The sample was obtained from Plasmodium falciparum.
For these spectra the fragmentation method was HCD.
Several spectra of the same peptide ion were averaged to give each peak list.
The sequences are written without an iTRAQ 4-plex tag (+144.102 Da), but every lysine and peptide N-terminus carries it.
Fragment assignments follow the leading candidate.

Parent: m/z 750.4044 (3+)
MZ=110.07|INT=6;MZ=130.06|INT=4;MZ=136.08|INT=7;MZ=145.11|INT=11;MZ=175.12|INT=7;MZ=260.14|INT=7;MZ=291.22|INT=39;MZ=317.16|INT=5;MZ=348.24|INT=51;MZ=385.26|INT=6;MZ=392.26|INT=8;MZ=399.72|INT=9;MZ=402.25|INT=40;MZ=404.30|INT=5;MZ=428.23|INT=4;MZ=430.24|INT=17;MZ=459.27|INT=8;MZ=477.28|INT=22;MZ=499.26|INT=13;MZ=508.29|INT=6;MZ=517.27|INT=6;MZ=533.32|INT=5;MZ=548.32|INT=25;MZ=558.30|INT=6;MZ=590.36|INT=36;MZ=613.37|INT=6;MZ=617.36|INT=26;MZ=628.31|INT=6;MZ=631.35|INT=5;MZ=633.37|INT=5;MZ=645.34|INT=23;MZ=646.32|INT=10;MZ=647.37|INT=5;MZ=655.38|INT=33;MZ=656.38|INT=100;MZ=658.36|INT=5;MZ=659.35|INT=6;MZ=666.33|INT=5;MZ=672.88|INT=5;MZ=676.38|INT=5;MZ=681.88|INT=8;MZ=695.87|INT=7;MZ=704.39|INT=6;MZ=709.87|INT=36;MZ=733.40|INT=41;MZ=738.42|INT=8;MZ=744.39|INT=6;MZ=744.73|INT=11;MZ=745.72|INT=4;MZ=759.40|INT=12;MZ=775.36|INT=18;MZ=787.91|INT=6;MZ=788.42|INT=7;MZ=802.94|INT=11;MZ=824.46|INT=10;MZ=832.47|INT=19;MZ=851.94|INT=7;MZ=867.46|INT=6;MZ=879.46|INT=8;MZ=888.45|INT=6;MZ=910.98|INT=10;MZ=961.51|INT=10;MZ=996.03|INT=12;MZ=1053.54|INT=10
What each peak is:
tag ion 145.11
y1 291.22
y2 348.24
internal EK 402.25
y3-H2O 459.27
y3 477.28
b4-NH3 499.26
y4 548.32
y9²⁺ 617.36
b5-NH3 628.31
y15³⁺ 645.34
y5-H2O 658.36
y5-NH3 659.35
y10-H2O²⁺ 672.88
y5 676.38
y10²⁺ 681.88
y6 733.40
y11²⁺ 738.42
prec-H2O³⁺ 744.39
prec-NH3³⁺ 744.73
y12²⁺ 802.94
y7 832.47
y13²⁺ 867.46
y14²⁺ 910.98
y8 961.51
y16²⁺ 996.03
Best candidate: NGLSEEIEKEVGQAEGK
Posterior probability: 99%
Elemental formula: C87[13C]9H161N24[15N]3O34
Theoretical neutral mass: 2248.1912 Da
Matched intensity: 49%
Cleavages seen: 16 of 16